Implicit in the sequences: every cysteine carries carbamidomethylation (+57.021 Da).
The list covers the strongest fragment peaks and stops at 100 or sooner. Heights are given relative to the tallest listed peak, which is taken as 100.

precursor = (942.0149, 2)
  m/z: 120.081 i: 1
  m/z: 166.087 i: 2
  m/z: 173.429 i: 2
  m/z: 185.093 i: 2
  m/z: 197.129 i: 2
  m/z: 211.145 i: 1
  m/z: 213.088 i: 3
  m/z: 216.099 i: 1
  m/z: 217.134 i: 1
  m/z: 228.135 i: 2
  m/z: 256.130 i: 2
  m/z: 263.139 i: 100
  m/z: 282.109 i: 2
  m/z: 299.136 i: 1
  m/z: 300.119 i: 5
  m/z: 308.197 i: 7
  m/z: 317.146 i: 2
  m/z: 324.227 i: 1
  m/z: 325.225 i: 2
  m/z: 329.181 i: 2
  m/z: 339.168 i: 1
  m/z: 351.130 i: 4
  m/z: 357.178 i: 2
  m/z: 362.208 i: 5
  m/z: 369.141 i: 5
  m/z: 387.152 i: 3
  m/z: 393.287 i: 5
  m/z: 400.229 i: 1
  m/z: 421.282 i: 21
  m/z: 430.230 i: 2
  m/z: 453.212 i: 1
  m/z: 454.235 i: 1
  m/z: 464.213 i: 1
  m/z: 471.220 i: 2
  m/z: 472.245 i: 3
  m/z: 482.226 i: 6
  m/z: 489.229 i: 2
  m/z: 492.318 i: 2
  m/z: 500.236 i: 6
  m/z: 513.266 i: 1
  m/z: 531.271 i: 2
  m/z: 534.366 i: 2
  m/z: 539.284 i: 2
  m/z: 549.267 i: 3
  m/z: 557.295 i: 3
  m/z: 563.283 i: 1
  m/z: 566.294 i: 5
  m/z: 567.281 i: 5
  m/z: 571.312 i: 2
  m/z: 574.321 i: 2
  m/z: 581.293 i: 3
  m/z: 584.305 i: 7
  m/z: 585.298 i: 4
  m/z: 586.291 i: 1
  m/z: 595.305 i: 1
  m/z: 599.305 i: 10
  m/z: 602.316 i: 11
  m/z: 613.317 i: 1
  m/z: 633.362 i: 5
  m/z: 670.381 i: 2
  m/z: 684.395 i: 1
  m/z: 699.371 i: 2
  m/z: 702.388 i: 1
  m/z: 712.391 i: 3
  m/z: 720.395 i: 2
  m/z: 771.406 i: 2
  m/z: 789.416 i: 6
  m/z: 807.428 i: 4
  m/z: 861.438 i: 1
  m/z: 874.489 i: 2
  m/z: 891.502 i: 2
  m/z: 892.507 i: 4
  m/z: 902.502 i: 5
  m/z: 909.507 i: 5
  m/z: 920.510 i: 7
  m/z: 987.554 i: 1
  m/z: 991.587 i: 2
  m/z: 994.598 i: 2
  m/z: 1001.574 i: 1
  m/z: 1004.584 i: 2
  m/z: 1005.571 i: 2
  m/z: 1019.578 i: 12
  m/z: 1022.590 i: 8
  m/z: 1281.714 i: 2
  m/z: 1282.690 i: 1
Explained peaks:
ion	m/z
immonium F	120.081
y1	166.087
internal-PD-CO	185.093
internal-VP	197.129
internal-LP	211.145
internal-PD	213.088
internal-TN	216.099
internal-NL	228.135
b3-H2O	256.130
y2	263.139
internal-PDS-H2O	282.109
internal-TTN-H2O	299.136
internal-PDS	300.119
internal-LPP	308.197
internal-TTN	317.146
internal-PLL	324.227
internal-TNL	329.181
b4-H2O	357.178
y3	362.208
internal-PDSS	387.152
internal-LPPL	421.282
internal-TTNL	430.230
b5-H2O	471.220
b5	489.229
internal-PDSSI	500.236
a6	574.321
b6-H2O	584.305
internal-PDSSIV	599.305
b6	602.316
internal-PPLLPD	633.362
b7	699.371
y8	861.438
b9-H2O	891.502
b9	909.507
a10	994.598
b10-H2O	1004.584
b10-NH3	1005.571
b10	1022.590
y12	1281.714
Shortlist: {"ATTTNLPPLLPDSSIVPF": 0.90}
Formula: C87H139N19O27
Monoisotopic mass: 1882.0088 Da
Mass error: +3.4 ppm
Intensity explained: 64%
Cleavages seen: 8 of 17
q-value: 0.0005
Neutral mass: 1882.015 Da
Residues the ladder does not order: A1-N5, P8-L9, P11-I15

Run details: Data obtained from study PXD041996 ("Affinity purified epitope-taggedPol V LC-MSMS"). Organism of origin: Arabidopsis thaliana. Protease: trypsin. Acquisition: HCD on Q Exactive.